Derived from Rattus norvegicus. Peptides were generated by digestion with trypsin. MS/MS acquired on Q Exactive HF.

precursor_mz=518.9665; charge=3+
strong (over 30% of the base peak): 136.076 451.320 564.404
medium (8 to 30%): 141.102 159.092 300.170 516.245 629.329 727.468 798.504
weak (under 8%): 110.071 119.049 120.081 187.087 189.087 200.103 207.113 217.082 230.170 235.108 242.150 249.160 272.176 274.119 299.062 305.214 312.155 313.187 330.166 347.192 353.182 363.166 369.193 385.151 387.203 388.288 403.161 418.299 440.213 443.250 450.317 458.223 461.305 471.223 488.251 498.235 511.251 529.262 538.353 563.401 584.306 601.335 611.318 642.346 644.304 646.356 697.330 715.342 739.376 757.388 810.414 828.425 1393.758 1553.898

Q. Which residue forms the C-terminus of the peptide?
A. Lysine [K].

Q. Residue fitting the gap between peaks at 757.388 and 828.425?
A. The gap amounts to 71.037; the matching residue is alanine (A) at residue mass 71.037.

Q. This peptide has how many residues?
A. Peptide length = 10 residues.

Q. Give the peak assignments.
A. y1 (451.32); Y immonium (136.08); y2 (564.40); y3 (727.47); b4 (516.25); b2 (300.17); W immonium (159.09); y4 (798.50); b5 (629.33); b4-H2O (498.24); internal-SEL (330.17); a2 (272.18); b6 (757.39); internal-SE (217.08); b7 (828.43); internal-LQ (242.15); internal-WSE-H2O (385.15); internal-WSE (403.16); internal-AY-CO (207.11); a5 (601.34); tag ion (305.21); internal-LQA (313.19); internal-SELQ (458.22); b5-H2O (611.32); b3 (387.20); a4 (488.25); internal-QA (200.10); internal-AY (235.11); b6-H2O (739.38); b7-H2O (810.41); internal-SEL-H2O (312.16); b3-H2O (369.19); internal-QAY (363.17); internal-WS (274.12); internal-SE-CO (189.09)

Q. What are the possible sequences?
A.
#1 IWSELQAYIK(tmtpro) - 99%

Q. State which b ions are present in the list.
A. b2, b3, b4, b5, b6 and b7.

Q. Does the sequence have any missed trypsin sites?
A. Missed sites: 0.

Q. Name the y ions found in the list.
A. y1, y2, y3 and y4.